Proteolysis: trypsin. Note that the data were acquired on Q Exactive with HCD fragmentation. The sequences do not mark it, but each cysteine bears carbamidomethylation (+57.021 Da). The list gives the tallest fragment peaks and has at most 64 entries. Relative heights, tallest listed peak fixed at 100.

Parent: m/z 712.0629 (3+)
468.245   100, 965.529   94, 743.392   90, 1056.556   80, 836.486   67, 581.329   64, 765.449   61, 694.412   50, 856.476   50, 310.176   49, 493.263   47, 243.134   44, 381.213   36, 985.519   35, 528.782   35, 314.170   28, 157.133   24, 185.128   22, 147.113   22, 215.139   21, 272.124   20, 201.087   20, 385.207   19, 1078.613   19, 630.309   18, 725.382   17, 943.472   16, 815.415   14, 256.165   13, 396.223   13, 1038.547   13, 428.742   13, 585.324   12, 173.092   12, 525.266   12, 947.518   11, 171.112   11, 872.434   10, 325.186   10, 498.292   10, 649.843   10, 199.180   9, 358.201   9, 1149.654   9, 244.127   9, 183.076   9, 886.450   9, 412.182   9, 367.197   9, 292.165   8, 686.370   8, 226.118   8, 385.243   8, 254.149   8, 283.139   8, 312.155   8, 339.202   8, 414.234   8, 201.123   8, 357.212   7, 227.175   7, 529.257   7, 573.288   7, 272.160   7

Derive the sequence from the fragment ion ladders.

The precursor has m/z 712.0629 and charge 3+, which gives a neutral mass of 2133.167 Da.

y series (read from the C-terminus; start 19.018, water plus a proton):
y1 147.113: +128.095 = K
y2 310.176: +163.063 = Y
y3 381.213: +71.037 = A
y4 468.245: +87.032 = S
y5 581.329: +113.084 = L/I
y6 694.412: +113.083 = L/I
y7 765.449: +71.037 = A
y8 836.486: +71.037 = A
y9 965.529: +129.043 = E
y10 1078.613: +113.084 = L/I
y11 1149.654: +71.041 = A
Subtracting the last y ion from MH+: 984.52 = unidentified residues

The b ions, taken from the N-terminus, build up from a proton (1.007):
b2 171.112: +170.105 = tentatively A + V, or G + L/I, order unknown
b4 414.234: +243.122 = tentatively D + K, or R + S, order unknown
b5 529.257: +115.023 = D
b6 630.309: +101.052 = T
b7 743.392: +113.083 = L/I
b8 856.476: +113.084 = L/I
b9 985.519: +129.043 = E
b10 1056.556: +71.037 = A

Putting the steps together: [gap 170.105][gap 243.122]DTLLEALEAALLSAYK. This is not a full sequence. Leu and Ile weigh the same, so both are written L.

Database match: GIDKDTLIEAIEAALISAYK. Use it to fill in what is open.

170.105 = GI (calculated 170.106)
243.122 = DK (calculated 243.122)
Peptide mass: 2133.157 Da (calculated).

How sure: 0.99
Marked peaks: 468.245 = y4; 965.529 = y9; 743.392 = b7; 1056.556 = b10; 836.486 = y8; 581.329 = y5; 765.449 = y7; 694.412 = y6; 856.476 = b8; 310.176 = y2; 493.263 = b9^2+; 243.134 = internal-IE; 381.213 = y3; 985.519 = b9; 528.782 = b10^2+; 314.170 = internal-IEA; 157.133 = internal-AI-CO; 185.128 = internal-AI; 147.113 = y1; 215.139 = internal-TL; 272.124 = internal-EAA; 201.087 = internal-EA; 385.207 = internal-AIEA; 1078.613 = y10; 630.309 = b6; 725.382 = b7-H2O; 256.165 = internal-AAL; 396.223 = b4-H2O; 1038.547 = b10-H2O; 428.742 = b8^2+; 585.324 = b11^2+; 173.092 = internal-EA-CO; 947.518 = y9-H2O; 171.112 = b2; 649.843 = b12^2+; 199.180 = internal-LI-CO; 1149.654 = y11; 244.127 = internal-DK; 183.076 = internal-EA-H2O; 292.165 = y2-H2O; 385.243 = internal-ALIS; 254.149 = internal-ISA-H2O; 414.234 = b4; 201.123 = internal-IS; 357.212 = internal-IDK; 227.175 = internal-LI; 529.257 = b5; 272.160 = internal-ISA